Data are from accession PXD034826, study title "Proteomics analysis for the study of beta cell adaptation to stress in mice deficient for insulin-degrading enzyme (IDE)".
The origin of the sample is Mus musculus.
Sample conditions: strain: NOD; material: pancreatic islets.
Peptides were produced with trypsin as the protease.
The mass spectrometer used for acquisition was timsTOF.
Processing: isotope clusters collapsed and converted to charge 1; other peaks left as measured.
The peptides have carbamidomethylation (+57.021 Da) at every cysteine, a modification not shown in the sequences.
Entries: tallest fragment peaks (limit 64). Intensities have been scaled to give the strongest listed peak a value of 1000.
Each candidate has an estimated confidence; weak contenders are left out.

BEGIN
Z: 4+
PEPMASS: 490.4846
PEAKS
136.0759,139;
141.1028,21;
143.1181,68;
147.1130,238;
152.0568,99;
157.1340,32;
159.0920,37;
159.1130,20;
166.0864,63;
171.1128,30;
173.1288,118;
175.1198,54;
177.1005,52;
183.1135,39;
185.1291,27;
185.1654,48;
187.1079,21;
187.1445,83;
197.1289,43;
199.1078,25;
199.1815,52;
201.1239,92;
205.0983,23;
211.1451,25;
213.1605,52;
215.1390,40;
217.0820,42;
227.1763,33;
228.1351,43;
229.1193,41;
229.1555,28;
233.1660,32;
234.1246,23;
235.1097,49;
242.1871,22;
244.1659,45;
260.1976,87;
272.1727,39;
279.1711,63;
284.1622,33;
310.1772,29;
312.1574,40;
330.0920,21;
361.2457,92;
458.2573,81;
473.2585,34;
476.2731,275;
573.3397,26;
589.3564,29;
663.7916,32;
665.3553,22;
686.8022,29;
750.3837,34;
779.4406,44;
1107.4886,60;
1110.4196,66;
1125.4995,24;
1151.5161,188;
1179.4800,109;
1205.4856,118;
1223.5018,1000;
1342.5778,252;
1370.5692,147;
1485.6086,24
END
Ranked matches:
1. LNEHFLNTTDFLDTIK and a calcium ion in place of two protons (+37.947 Da), position not fixed by the fragments | 40%
Neutral mass: 1957.909 Da
Interpreted peaks:
147.1130 → y1
260.1976 → y2
361.2457 → y3
476.2731 → y4
589.3564 → y5
228.1351 → b2
1223.5018 → b10
1370.5692 → b11
242.1871 → y2-H2O
458.2573 → y4-H2O
1205.4856 → b10-H2O
1342.5778 → a11
187.1445 → internal-TI-CO
197.1289 → internal-TI-H2O
201.1239 → internal-LD-CO
215.1390 → internal-TI
217.0820 → internal-TD
229.1193 → internal-LD